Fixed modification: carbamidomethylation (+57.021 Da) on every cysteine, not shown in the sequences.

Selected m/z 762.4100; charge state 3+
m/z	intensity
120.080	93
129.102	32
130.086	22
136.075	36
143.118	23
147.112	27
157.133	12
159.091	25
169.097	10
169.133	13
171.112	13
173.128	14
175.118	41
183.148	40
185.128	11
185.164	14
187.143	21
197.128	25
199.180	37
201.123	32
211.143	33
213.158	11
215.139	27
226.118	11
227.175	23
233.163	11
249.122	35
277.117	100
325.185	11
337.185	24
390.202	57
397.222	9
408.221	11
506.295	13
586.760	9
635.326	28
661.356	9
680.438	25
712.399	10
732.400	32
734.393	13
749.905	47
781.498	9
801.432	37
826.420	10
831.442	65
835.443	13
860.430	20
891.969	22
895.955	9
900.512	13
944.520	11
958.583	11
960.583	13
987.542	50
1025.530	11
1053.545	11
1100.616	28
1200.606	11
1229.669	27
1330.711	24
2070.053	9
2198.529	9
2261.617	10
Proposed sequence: FEIILGNPATELSVATHFVAR
Reliability: 0.99
Modifications: none; Molecular formula: C105H165N27O30; Theoretical neutral mass: 2284.2216 Da; Error: -5.9 ppm; Bonds covered: 12 of 20; From protein: GREB1-like protein (GREB1L, Q9C091); Taxon: Homo sapiens; Measured neutral mass: 2284.208 Da
Assignments: y1 = 175.118, y7 = 801.432, y8 = 900.512, y9 = 987.542, y10 = 1100.616, y11 = 1229.669, y12 = 1330.711, y14^2+ = 749.905, y16^2+ = 835.443, y17^2+ = 891.969, b2 = 277.117, b3 = 390.202, y6-18 = 712.399, y16-18^2+ = 826.420, a2 = 249.122, internal LG-28 = 143.118, internal PA = 169.097, internal LG = 171.112, internal LS-28 = 173.128, internal II-28 = 199.180, internal LS = 201.123, internal II = 227.175, immonium F = 120.080

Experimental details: The material is from Homo sapiens. Sample conditions: run type: fraction series; strain: HEK293; material: cells; dose: 1 mg peptide; fraction: 03. Proteins were subjected to digestion with trypsin. The experiment used HCD for fragmentation.